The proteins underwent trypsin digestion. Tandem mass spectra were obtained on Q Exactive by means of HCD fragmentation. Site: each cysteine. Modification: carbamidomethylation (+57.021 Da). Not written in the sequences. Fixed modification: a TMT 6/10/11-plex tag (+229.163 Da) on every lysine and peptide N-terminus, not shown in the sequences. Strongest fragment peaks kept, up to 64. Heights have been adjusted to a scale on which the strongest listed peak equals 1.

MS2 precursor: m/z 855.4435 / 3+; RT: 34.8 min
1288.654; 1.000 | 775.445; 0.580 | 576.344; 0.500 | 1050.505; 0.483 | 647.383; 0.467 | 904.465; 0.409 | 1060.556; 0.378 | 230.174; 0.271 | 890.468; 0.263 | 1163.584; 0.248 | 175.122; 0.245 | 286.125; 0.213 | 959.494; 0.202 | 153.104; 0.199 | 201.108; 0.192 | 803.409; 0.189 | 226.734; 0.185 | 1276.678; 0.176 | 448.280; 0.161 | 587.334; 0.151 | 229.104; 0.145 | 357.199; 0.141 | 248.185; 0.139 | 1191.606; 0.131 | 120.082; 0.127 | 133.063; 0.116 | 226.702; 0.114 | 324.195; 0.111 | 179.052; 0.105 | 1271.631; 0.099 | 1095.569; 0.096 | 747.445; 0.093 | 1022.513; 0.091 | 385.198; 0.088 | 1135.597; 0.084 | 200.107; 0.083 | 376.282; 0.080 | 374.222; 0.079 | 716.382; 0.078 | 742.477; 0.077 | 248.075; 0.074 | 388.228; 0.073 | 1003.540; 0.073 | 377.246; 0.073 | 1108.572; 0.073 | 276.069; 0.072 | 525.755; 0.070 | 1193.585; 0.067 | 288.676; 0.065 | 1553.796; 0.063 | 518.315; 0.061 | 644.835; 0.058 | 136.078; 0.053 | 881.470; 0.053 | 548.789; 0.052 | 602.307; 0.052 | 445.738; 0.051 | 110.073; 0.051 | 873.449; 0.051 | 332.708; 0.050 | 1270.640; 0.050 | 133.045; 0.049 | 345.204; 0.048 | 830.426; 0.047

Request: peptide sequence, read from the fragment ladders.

Precursor record: m/z 855.4435 | charge 3+ | neutral mass 2563.309 Da.

y-ion series, C-terminus onward, starting at 19.018 (water plus a proton):
y1 175.122: +156.104 = R
y3 374.222: +199.100 = a mass that would fit A + Q
y5 587.334: +213.112 = a mass that would fit G + R, or N + V
y6 716.382: +129.048 = E
y7 803.409: +87.027 = S
y8 904.465: +101.056 = T
y9 1003.540: +99.075 = V
y10 1060.556: +57.016 = G
y11 1191.606: +131.050 = M
y12 1288.654: +97.048 = P
From the final y ion to the full peptide (MH+): 1275.66 = an unassigned stretch

b ladder, read from the N-terminal end, beginning with a proton (1.007):
b1 377.246: +376.239 = F with the terminal +229.16
b2 448.280: +71.034 = A
b3 576.344: +128.064 = Q
b4 647.383: +71.039 = A
b5 775.445: +128.062 = Q
b6 890.468: +115.023 = perhaps D
b7 1050.505: +160.037 = C(+57.02)
b8 1163.584: +113.079 = L/I
b9 1276.678: +113.094 = L/I

So far the sequence reads FAQAQ(115.023 Da)CLLPMGVTSE(213.112 Da)(199.100 Da)R, with masses in place of the unread parts. Mass does not tell L from I, so L stands for either.

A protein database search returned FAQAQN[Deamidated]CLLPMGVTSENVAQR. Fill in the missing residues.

115.023 = N[Deamidated] (calculated 115.027)
213.112 = NV (calculated 213.111)
199.100 = AQ (calculated 199.096)
Whole peptide: calculated 2563.273 Da, measured 2563.309.

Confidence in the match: 99%
What each peak is: imm. F (120.082), imm. C(cam) (133.045), y1 (175.122), AQ internal (200.107), PM-CO internal (201.108), PM internal (229.104), whole tag (230.174), N[Deamidated]C-CO internal (248.075), N[Deamidated]C internal (276.069), PMG internal (286.125), y3-NH3 (357.199), y3 (374.222), b1 (377.246), PMGV internal (385.198), b2 (448.280), b3 (576.344), y5 (587.334), y12++ (644.835), b4 (647.383), y6 (716.382), a5 (747.445), b5 (775.445), y7 (803.409), b6-NH3 (873.449), b6 (890.468), y8 (904.465), y9 (1003.540), a7 (1022.513), b7 (1050.505), y10 (1060.556), a8 (1135.597), b8 (1163.584), y11 (1191.606), y12-H2O (1270.640), y12-NH3 (1271.631), b9 (1276.678), y12 (1288.654)